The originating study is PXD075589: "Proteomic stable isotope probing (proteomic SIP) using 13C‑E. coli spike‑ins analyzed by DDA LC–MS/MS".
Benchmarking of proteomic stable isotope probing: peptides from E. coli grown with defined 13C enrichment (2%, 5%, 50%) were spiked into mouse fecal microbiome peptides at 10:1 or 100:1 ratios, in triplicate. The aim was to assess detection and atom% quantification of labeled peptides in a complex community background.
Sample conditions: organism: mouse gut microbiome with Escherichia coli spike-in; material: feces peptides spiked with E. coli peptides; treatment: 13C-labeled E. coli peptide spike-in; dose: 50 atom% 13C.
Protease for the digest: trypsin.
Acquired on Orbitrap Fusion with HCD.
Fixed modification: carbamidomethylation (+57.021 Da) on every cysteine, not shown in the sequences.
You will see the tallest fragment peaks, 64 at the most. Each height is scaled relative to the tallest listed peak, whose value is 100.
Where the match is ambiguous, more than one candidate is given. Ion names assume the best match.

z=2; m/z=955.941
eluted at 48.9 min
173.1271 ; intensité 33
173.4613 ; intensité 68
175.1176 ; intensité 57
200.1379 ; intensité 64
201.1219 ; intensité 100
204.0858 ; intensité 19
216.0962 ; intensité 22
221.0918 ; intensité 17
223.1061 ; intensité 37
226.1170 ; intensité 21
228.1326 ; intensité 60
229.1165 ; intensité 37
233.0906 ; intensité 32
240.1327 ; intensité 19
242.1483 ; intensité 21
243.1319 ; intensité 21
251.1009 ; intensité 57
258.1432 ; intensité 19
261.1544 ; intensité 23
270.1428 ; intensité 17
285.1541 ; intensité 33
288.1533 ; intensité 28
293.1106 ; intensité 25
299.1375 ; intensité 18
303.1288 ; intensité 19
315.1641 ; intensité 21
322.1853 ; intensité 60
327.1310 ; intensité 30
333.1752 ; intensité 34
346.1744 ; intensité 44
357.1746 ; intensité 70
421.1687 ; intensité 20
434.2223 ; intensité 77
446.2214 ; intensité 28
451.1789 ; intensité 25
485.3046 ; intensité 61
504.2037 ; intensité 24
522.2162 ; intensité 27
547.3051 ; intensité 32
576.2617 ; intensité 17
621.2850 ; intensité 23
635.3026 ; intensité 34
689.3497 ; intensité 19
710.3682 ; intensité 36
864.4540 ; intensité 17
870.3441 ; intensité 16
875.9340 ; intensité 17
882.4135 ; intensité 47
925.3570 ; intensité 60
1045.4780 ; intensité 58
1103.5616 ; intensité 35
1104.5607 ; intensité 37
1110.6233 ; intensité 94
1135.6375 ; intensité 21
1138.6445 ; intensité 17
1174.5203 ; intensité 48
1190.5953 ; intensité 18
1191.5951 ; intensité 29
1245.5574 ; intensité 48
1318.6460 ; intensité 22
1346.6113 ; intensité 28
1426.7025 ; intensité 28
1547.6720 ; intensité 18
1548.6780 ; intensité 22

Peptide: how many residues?
17 amino acid residues.

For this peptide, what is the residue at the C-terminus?
That is lysine (K).

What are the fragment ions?
333.1752 y3 +GEK; 434.2223 y4 +T; 547.3051 y5 +I; 710.3682 y6 +Y; 882.4135 y8 +GD; 1045.4780 y9 +Y; 1174.5203 y10 +E; 1245.5574 y11 +A; 1346.6113 y12 +T; 1547.6720 y14 +SN; 251.1009 b2 +YS; 258.1432 y2-H2O; 315.1641 y3-H2O; 233.0906 b2-H2O; 346.1744 b3-H2O; 223.1061 a2; 270.1428 int SIS-H2O; 288.1533 int SIS; 303.1288 int SNT; 421.1687 int AEYG; 1548.6780 y14+i

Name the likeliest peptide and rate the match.
1. YSISNTAEYGDYITGEK, very high, 99%